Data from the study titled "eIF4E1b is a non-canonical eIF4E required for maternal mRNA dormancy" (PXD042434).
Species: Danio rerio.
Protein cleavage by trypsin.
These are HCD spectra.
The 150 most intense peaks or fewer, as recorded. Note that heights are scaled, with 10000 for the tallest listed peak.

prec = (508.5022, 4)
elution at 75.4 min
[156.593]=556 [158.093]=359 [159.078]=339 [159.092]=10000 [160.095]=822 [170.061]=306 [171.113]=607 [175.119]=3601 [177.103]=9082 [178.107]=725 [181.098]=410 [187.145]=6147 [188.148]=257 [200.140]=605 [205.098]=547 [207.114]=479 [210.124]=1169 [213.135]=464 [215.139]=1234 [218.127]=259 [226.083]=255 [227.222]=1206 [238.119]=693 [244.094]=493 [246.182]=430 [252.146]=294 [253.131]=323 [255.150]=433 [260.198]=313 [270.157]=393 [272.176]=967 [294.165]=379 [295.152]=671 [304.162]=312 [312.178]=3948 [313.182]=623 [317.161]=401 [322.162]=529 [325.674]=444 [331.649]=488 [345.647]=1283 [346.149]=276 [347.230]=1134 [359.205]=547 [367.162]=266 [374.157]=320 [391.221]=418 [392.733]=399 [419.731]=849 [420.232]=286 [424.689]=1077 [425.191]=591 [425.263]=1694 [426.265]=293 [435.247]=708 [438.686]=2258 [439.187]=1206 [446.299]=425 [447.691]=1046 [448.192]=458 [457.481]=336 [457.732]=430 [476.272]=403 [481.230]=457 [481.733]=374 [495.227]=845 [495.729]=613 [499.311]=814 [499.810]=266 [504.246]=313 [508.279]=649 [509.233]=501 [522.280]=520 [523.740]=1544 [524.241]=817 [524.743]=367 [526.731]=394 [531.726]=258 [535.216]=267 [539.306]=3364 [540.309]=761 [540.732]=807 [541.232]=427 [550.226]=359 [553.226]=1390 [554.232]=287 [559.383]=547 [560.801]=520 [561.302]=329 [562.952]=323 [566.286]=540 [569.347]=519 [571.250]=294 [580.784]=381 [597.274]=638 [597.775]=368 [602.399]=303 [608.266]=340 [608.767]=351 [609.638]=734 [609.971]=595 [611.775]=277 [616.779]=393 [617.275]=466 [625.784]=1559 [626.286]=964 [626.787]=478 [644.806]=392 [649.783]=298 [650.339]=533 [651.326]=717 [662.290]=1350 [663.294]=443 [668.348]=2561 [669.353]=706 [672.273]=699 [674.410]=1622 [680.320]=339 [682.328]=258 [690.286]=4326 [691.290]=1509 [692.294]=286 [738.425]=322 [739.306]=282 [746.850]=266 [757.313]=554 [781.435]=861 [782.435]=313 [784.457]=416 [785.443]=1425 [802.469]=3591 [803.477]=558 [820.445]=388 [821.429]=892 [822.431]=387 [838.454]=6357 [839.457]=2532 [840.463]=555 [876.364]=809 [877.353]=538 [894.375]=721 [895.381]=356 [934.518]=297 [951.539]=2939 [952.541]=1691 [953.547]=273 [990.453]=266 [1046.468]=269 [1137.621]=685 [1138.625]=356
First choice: GFGT[Dehydrated]PEGEHWLGLENIHR (0.45); GFGTPE[Dehydrated]GEHWLGLENIHR (0.20); GFGTPEGE[Dehydrated]HWLGLENIHR (0.20); something unlisted (0.15)
Positional isomers that this scan does not fully resolve.
From protein: Microfibril-associated glycoprotein 4-like (LOC100334800, A0A2R8PYX8)
Taxon: Danio rerio
Measured neutral mass: 2029.980 Da
Peak assignments under the best match:
ion	m/z
y(2)^2	156.59
y(1)-NH3	158.09
imm W	159.09
imm W+i	160.10
int(LG)	171.11
y(1)	175.12
a(2)	177.10
a(2)+i	178.11
int(T[Dehydrated]P)	181.10
b(2)	205.10
y(3)^2	213.14
int(EN-H2O)	226.08
int(GT[Dehydrated]P)	238.12
int(EN)	244.09
y(4)^2	270.16
y(2)-H2O	294.17
y(2)-NH3	295.15
y(2)	312.18
y(2)+i	313.18
y(5)-H2O^2	325.67
int(GT[Dehydrated]PE)	367.16
y(6)^2	391.22
y(7)^2	419.73
y(7)^2+i	420.23
y(3)	425.26
y(3)+i	426.27
b(9)-H2O^2	438.69
b(9)-H2O^2+i	439.19
b(9)^2	447.69
b(9)^2+i	448.19
y(16)^4	457.48
y(16)^4+i	457.73
y(8)^2	476.27
p-NH3^4	504.25
y(4)-NH3	522.28
b(10)-H2O^2	531.73
y(4)	539.31
y(4)+i	540.31
b(10)^2	540.73
b(10)^2+i	541.23
int(PEGEH)	550.23
y(9)-NH3^2	560.80
y(9)-NH3^2+i	561.30
y(14)^3	562.95
b(6)	571.25
b(11)^2	597.27
b(11)^2+i	597.78
y(16)^3	609.64
y(16)^3+i	609.97
b(12)-H2O^2	616.78
b(12)-H2O^2+i	617.28
b(12)^2	625.78
b(12)^2+i	626.29
b(12)^2+2i	626.79
y(5)-H2O	650.34
y(5)-NH3	651.33
y(5)	668.35
y(5)+i	669.35
b(13)^2	682.33
b(8)-H2O	739.31
b(14)^2	746.85
b(8)	757.31
y(6)	781.44
y(6)+i	782.44
y(7)-H2O	820.45
y(7)-NH3	821.43
y(7)-NH3+i	822.43
y(7)	838.45
y(7)+i	839.46
y(7)+2i	840.46
b(9)-H2O	876.36
b(9)	894.38
b(9)+i	895.38
y(8)-NH3	934.52
y(8)	951.54
y(8)+i	952.54
y(8)+2i	953.55
y(9)	1137.62
y(9)+i	1138.63